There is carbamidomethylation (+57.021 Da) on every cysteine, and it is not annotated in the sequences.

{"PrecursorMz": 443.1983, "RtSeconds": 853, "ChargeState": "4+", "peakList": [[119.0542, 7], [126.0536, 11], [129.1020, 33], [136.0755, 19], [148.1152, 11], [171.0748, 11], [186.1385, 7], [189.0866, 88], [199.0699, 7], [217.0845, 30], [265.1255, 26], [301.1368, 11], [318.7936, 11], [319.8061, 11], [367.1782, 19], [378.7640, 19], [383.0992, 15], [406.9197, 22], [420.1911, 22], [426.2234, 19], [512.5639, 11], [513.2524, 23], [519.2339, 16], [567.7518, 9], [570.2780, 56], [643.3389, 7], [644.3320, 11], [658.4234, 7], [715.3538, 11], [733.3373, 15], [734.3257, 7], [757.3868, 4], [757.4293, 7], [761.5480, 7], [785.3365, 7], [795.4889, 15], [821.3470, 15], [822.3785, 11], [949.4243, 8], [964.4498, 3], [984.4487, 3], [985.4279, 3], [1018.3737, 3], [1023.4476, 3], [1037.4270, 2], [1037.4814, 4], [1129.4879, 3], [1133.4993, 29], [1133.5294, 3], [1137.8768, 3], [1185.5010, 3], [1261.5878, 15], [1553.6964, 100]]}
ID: SEYEKPSSEYGSGHGR
Confidence: confident, 99%
Mass error: -0.7 ppm; Share of listed intensity explained: 55%; Bonds covered: 9 of 15
What each peak is:
426.2234 → y4
513.2524 → y5
570.2780 → y6
733.3373 → y7
367.1782 → y7²⁺
949.4243 → y9
1133.4993 → y11
1261.5878 → y12
1553.6964 → y14
217.0845 → b2
734.3257 → b6
1037.4270 → b9
519.2339 → b9²⁺
199.0699 → b2-H2O
189.0866 → a2
136.0755 → Y immonium

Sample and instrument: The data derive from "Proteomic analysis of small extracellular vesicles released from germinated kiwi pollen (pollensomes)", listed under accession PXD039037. The biological source of the sample is Actinidia chinensis. Experimental condition: material: extracellular vesicles from pollen; treatment: germinated pollen; medium: germination medium (10% sucrose, boric acid, calcium nitrate). Enzymatic digestion was performed using trypsin. Instrument | TripleTOF 6600.